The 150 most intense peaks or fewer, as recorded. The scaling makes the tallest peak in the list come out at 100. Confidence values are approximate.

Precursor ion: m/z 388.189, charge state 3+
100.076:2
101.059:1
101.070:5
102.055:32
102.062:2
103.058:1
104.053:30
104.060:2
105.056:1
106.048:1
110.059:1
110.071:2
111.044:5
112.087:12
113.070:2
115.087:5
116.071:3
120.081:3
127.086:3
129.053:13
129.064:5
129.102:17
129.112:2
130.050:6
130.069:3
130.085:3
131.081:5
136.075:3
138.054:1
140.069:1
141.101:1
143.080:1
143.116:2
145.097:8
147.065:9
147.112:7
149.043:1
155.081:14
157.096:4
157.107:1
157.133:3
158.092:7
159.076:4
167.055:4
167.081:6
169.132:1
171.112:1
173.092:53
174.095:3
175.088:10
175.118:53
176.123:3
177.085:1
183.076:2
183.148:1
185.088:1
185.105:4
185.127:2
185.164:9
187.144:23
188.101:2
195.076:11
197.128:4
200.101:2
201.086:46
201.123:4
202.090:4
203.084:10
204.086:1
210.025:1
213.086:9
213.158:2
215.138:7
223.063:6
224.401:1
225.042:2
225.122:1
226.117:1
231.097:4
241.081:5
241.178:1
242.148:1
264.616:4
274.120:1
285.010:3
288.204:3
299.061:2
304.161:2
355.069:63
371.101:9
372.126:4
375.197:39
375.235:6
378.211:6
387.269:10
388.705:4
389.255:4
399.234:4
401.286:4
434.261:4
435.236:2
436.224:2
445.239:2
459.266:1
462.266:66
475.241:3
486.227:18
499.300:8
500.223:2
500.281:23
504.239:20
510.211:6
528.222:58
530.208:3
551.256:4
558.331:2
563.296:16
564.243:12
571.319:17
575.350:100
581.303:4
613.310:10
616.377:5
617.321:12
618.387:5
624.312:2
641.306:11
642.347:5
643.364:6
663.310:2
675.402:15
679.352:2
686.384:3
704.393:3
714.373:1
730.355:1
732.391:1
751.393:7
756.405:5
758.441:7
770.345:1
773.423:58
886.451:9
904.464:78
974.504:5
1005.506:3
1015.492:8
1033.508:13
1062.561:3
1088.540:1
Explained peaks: a(1) at 102.055; a(1) isotope at 103.058; imm M at 104.053; imm M isotope at 105.056; imm R-NH3 at 112.087; imm R at 129.112; y(1)-H2O at 157.107; y(1)-NH3 at 158.092; y(1) at 175.118; y(1) isotope at 176.123; y(3)++ at 188.101; a(2) at 231.097; b(2)-H2O at 241.081; b(4)-H2O++ at 264.616; y(2) at 304.161; y(3) at 375.197; y(6)-H2O++ at 378.211; RLE internal at 399.234; y(4)-H2O at 486.227; y(4) at 504.239; b(4)-H2O at 528.222; y(5) at 617.321; b(5)-H2O at 641.306; y(6)-NH3 at 756.405; b(6)-H2O at 770.345; y(6) at 773.423; y(7)-H2O at 886.451; y(7) at 904.464; y(8)-H2O at 1015.492; y(8) at 1033.508
ID: EEMRLEAER
Estimated probability: 99%
Modified residues: none
Elemental formula: C46H79N15O18S
Calculated mass: 1161.5448 Da
Bonds covered: 8 of 8
Protein: Caldesmon (CALD1, Q05682)
Residues: 16-24
Taxon: Homo sapiens
Precursor neutral mass: 1161.545 Da
Order not shown by the fragments: none

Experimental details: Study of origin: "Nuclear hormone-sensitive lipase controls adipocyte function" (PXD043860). Organism: Homo sapiens. Peptides were generated by digestion with trypsin. Spectra were acquired on Q Exactive. These are deconvoluted peaks, so an ion of higher charge, the precursor included, can appear at its 1+ m/z.